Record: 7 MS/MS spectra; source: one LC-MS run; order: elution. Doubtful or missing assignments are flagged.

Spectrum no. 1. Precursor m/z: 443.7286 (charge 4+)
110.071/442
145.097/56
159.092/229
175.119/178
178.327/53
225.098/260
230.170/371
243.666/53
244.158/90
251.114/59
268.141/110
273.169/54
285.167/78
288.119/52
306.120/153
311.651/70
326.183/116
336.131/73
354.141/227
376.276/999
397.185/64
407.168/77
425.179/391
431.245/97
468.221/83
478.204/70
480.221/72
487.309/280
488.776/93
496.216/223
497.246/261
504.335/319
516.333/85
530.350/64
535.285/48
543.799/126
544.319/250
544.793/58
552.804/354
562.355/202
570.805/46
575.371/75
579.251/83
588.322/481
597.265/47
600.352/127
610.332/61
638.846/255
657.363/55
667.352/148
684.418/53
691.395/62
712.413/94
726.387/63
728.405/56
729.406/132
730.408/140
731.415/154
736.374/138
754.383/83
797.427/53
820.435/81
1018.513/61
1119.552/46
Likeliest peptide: HSEAATAQREEWK[TMT6plex] - 99%
Mods: a TMT 6/10/11-plex tag on K13 | Monoisotopic mass: 1770.8852 Da | Backbone bonds with an ion: 11 of 12 | Source protein: Heterogeneous nuclear ribonucleoprotein D0 (HNRNPD, Q14103) | Residues: 86-98 | Order not shown by the fragments: H1-S2
Peaks accounted for: 376.276 -> y1 | 562.355 -> y2 | 691.395 -> y3 | 820.435 -> y4 | 488.776 -> y5(2+) | 326.183 -> y5(3+) | 552.804 -> y6(2+) | 588.322 -> y7(2+) | 638.846 -> y8(2+) | 225.098 -> b2 | 354.141 -> b3 | 425.179 -> b4 | 496.216 -> b5 | 597.265 -> b6 | 273.169 -> y2-NH3(2+) | 543.799 -> y6-H2O(2+) | 336.131 -> b3-H2O | 407.168 -> b4-H2O | 478.204 -> b5-H2O | 579.251 -> b6-H2O | 468.221 -> b9-NH3(2+) | 397.185 -> a4 | 285.167 -> internal QR | 288.119 -> internal SEA | 110.071 -> imm H | 159.092 -> imm W | 230.170 -> cleaved tag

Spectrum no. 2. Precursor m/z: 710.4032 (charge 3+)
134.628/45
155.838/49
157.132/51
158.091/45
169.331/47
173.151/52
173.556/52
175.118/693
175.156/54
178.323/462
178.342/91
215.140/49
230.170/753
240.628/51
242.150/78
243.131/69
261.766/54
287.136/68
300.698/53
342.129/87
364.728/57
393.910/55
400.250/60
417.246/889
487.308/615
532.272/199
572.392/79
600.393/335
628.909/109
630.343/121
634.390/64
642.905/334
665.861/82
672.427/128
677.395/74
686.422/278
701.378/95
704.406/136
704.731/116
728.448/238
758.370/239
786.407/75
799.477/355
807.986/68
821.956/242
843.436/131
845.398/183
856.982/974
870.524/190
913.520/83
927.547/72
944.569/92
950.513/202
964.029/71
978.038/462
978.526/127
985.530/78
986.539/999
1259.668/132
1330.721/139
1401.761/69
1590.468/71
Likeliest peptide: [TMT6plex]-KELQAAGK[TMT6plex]SPEDLER - 55%; else K[TMT6plex]ELQAAGK[TMT6plex]SPEDLER - 45%
The site of the modification is ambiguous.
Source protein: Glucose-6-phosphate isomerase (GPI, P06744) | Residues: 447-461
Peaks accounted for (best match): 175.118 -> y1 | 417.246 -> y3 | 532.272 -> y4 | 758.370 -> y6 | 845.398 -> y7 | 1259.668 -> y9 | 630.343 -> y9(2+) | 1330.721 -> y10 | 665.861 -> y10(2+) | 1401.761 -> y11 | 701.378 -> y11(2+) | 821.956 -> y13(2+) | 487.308 -> b2 | 600.393 -> b3 | 300.698 -> b3(2+) | 728.448 -> b4 | 364.728 -> b4(2+) | 799.477 -> b5 | 400.250 -> b5(2+) | 870.524 -> b6 | 927.547 -> b7 | 642.905 -> b8(2+) | 686.422 -> b9(2+) | 856.982 -> b12(2+) | 913.520 -> b13(2+) | 978.038 -> b14(2+) | 158.091 -> y1-NH3 | 287.136 -> y2-NH3 | 634.390 -> b8-NH3(2+) | 572.392 -> a3 | 704.406 -> precursor-H2O(3+) | 704.731 -> precursor-NH3(3+) | 242.150 -> internal LQ | 342.129 -> internal PED | 230.170 -> cleaved tag

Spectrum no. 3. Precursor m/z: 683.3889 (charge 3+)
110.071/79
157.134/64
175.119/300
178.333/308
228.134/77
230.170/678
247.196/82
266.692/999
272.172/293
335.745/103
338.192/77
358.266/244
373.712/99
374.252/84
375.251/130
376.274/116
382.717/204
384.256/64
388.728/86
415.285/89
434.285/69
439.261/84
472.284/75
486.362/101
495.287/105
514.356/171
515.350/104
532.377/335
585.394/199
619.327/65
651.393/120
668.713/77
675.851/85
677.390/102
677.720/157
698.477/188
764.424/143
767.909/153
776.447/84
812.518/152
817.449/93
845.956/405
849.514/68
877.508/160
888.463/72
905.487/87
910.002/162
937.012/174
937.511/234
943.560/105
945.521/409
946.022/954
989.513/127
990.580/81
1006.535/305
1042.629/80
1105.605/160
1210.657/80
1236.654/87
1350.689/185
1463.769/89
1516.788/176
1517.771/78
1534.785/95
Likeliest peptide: [TMT6plex]-KGVAINMVTEEDK[TMT6plex]R - 55%; else K[TMT6plex]GVAINMVTEEDK[TMT6plex]R - 40%
The site of the modification is ambiguous.
Source protein: Eukaryotic initiation factor 4A-I (EIF4A1, P60842) | Residues: 369-382
Peaks accounted for (best match): 175.119 -> y1 | 532.377 -> y2 | 266.692 -> y2(2+) | 776.447 -> y4 | 388.728 -> y4(2+) | 905.487 -> y5 | 1006.535 -> y6 | 1105.605 -> y7 | 1236.654 -> y8 | 1350.689 -> y9 | 675.851 -> y9(2+) | 1463.769 -> y10 | 767.909 -> y11(2+) | 817.449 -> y12(2+) | 845.956 -> y13(2+) | 358.266 -> b1 | 415.285 -> b2 | 514.356 -> b3 | 585.394 -> b4 | 698.477 -> b5 | 812.518 -> b6 | 943.560 -> b7 | 472.284 -> b7(2+) | 1042.629 -> b8 | 1516.788 -> b12 | 515.350 -> y2-NH3 | 888.463 -> y5-NH3 | 989.513 -> y6-NH3 | 1517.771 -> y11-NH3 | 486.362 -> a3 | 677.390 -> precursor-H2O(3+) | 677.720 -> precursor-NH3(3+) | 228.134 -> internal IN | 230.170 -> cleaved tag

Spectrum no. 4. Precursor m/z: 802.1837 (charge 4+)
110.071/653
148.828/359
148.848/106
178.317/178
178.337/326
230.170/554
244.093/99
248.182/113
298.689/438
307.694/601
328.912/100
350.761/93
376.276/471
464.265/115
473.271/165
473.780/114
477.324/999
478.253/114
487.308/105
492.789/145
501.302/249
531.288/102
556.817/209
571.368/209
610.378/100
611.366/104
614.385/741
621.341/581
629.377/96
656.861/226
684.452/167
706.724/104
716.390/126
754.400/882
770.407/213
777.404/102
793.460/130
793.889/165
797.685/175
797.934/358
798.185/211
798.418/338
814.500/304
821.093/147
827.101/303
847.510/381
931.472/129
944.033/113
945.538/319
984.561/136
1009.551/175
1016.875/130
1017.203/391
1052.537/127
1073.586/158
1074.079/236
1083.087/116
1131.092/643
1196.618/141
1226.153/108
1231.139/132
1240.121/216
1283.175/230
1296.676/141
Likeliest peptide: [TMT6plex]-K[TMT6plex]LLEGEESRLESGMQN[Deamidated]MSIHTK[TMT6plex] - 95%
Mods: a TMT 6/10/11-plex tag on the N-terminus, a TMT 6/10/11-plex tag on K1, deamidation on N16 and a TMT 6/10/11-plex tag on K22 | Monoisotopic mass: 3204.7091 Da | Backbone bonds with an ion: 12 of 21 | Source protein: Keratin, type II cytoskeletal 8 (KRT8, P05787) | Residues: 393-414 | Order not shown by the fragments: K1-L2, L3-E7, R9-G13
Peaks accounted for: 376.276 -> y1 | 477.324 -> y2 | 614.385 -> y3 | 307.694 -> y3(2+) | 814.500 -> y5 | 945.538 -> y6 | 473.271 -> y6(2+) | 931.472 -> y14(2+) | 350.761 -> b2(2+) | 629.377 -> b7(2+) | 944.033 -> b13(2+) | 1009.551 -> b14(2+) | 1073.586 -> b15(2+) | 1131.092 -> b16(2+) | 754.400 -> b16(3+) | 1196.618 -> b17(2+) | 1240.121 -> b18(2+) | 827.101 -> b18(3+) | 1296.676 -> b19(2+) | 298.689 -> y3-H2O(2+) | 464.265 -> y6-H2O(2+) | 1231.139 -> b18-H2O(2+) | 797.685 -> precursor-H2O(4+) | 797.934 -> precursor-NH3(4+) | 244.093 -> internal QN[Deamidated] | 110.071 -> imm H | 230.170 -> cleaved tag | 798.185 -> precursor-NH3(4+)+i | 1074.079 -> b15(2+)+i

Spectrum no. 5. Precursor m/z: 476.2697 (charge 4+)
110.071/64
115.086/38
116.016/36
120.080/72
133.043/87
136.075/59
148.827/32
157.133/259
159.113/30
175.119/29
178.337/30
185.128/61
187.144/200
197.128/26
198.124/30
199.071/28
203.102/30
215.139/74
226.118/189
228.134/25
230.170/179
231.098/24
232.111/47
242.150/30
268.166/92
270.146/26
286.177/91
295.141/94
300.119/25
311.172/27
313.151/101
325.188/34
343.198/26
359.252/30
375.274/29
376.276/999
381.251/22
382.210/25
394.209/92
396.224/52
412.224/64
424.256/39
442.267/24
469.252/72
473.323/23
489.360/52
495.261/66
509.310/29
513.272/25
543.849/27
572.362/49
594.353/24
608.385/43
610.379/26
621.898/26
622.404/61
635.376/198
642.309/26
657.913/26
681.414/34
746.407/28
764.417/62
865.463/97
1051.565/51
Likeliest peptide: AITIAGVPQSVTEC[Carbamidomethyl]VK[TMT6plex] - 90%
Mods: carbamidomethylation on C14 and a TMT 6/10/11-plex tag on K16 | Monoisotopic mass: 1901.0495 Da | Backbone bonds with an ion: 7 of 15 | Source protein: Poly(rC)-binding protein 1 (PCBP1, Q15365) | Residues: 145-160 | Order not shown by the fragments: A1-I2, I4-Q9, S10-V11, C14-V15
Peaks accounted for: 376.276 -> y1 | 635.376 -> y3 | 764.417 -> y4 | 865.463 -> y5 | 1051.565 -> y7 | 185.128 -> b2 | 286.177 -> b3 | 359.252 -> y1-NH3 | 746.407 -> y4-H2O | 268.166 -> b3-H2O | 381.251 -> b4-H2O | 509.310 -> b6-H2O | 157.133 -> a2 | 187.144 -> internal IT-CO | 197.128 -> internal VP | 198.124 -> internal PQ-CO | 203.102 -> internal TE-CO | 215.139 -> internal IT | 226.118 -> internal PQ | 228.134 -> internal AGV | 231.098 -> internal TE | 242.150 -> internal IAG | 295.141 -> internal PQS-H2O | 313.151 -> internal PQS | 325.188 -> internal VPQ | 343.198 -> internal TIAG | 382.210 -> internal GVPQ | 642.309 -> internal PQSVTE | 133.043 -> imm C(cam) | 230.170 -> cleaved tag

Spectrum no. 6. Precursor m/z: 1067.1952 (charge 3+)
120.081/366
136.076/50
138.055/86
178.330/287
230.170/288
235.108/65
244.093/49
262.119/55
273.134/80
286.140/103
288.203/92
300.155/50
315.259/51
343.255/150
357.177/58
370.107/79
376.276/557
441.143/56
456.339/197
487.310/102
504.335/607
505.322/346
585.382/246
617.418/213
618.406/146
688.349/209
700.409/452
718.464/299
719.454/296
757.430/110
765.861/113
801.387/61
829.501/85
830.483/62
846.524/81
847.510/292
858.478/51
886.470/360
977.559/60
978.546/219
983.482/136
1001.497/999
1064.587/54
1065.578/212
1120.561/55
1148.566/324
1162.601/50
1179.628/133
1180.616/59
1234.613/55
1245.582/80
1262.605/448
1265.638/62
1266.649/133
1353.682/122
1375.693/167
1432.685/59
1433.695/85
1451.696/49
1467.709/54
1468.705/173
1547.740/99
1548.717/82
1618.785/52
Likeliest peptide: [TMT6plex]-LLEDGEDFNLGDALDSSNSMQ[Deamidated]TIQK[TMT6plex] - 70%; else [TMT6plex]-LLEDGEDFNLGDALDSSNSMQTIQ[Deamidated]K[TMT6plex] - 20%; else [TMT6plex]-LLEDGEDFNLGDALDSSN[Deamidated]SMQTIQK[TMT6plex] - 5%
The site of the modification is ambiguous.
Source protein: Keratin, type I cytoskeletal 18 (KRT18, P05783) | Residues: 383-407
Peaks accounted for (best match): 376.276 -> y1 | 504.335 -> y2 | 617.418 -> y3 | 718.464 -> y4 | 847.510 -> y5 | 978.546 -> y6 | 1065.578 -> y7 | 1179.628 -> y8 | 1266.649 -> y9 | 1353.682 -> y10 | 1468.705 -> y11 | 343.255 -> b1 | 456.339 -> b2 | 585.382 -> b3 | 700.409 -> b4 | 757.430 -> b5 | 886.470 -> b6 | 1001.497 -> b7 | 1148.566 -> b8 | 1262.605 -> b9 | 1375.693 -> b10 | 1547.740 -> b12 | 1618.785 -> b13 | 487.310 -> y2-NH3 | 829.501 -> y5-H2O | 830.483 -> y5-NH3 | 1162.601 -> y8-NH3 | 1451.696 -> y11-NH3 | 983.482 -> b7-H2O | 1245.582 -> b9-NH3 | 315.259 -> a1 | 858.478 -> a6 | 1234.613 -> a9 | 244.093 -> internal GDA | 262.119 -> internal FN | 286.140 -> internal LGD | 300.155 -> internal DAL | 357.177 -> internal LGDA | 120.081 -> imm F | 230.170 -> cleaved tag

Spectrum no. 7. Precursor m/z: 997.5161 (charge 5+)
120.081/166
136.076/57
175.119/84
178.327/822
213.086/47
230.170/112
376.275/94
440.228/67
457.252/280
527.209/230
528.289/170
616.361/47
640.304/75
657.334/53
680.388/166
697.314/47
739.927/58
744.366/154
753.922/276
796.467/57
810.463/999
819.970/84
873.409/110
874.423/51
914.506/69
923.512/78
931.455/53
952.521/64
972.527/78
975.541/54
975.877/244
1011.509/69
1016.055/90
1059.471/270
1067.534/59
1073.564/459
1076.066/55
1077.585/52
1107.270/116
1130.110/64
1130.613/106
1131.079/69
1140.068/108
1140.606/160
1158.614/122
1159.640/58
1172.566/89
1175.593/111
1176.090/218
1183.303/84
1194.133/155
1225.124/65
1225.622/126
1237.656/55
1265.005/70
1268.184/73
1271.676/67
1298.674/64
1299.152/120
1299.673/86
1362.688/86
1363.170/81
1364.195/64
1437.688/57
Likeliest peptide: [TMT6plex]-EAGLSWK[TMT6plex]EFLPEGQDIGAFVAEQK[TMT6plex]VEYTLGEESEAPGQR with an M+1 precursor - 45%; else [TMT6plex]-EAGLSWK[TMT6plex]EFLPEGQDIGAFVAEQ[Deamidated]K[TMT6plex]VEYTLGEESEAPGQR - 35%
The 1 Da shift has two readings: isotope or deamidation.
Peaks accounted for (best match): 175.119 -> y1 | 457.252 -> y4 | 528.289 -> y5 | 657.334 -> y6 | 744.366 -> y7 | 873.409 -> y8 | 1059.471 -> y10 | 1172.566 -> y11 | 1011.509 -> y16(2+) | 1140.068 -> y18(2+) | 1175.593 -> y19(2+) | 1225.124 -> y20(2+) | 1298.674 -> y21(2+) | 1362.688 -> y23(2+) | 680.388 -> b8(2+) | 753.922 -> b9(2+) | 810.463 -> b10(2+) | 923.512 -> b12(2+) | 1016.055 -> b14(2+) | 1073.564 -> b15(2+) | 1130.110 -> b16(2+) | 1158.614 -> b17(2+) | 1194.133 -> b18(2+) | 440.228 -> y4-NH3 | 640.304 -> y6-NH3 | 1131.079 -> y18-H2O(2+) | 914.506 -> b12-H2O(2+) | 527.209 -> internal PEGQD | 120.081 -> imm F | 136.076 -> imm Y | 230.170 -> cleaved tag | 1130.613 -> b16(2+)+i | 1176.090 -> y19(2+)+i | 1225.622 -> y20(2+)+i

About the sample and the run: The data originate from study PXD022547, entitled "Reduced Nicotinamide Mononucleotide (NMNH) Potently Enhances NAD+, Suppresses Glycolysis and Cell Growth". The sample is from Homo sapiens. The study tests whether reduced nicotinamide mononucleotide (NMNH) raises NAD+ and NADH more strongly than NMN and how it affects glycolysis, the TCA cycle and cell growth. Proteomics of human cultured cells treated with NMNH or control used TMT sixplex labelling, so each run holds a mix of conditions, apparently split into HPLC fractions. The sample: material: cultured cells. The digest was prepared with trypsin. MS instrument: Orbitrap Fusion Lumos | fragmentation: HCD.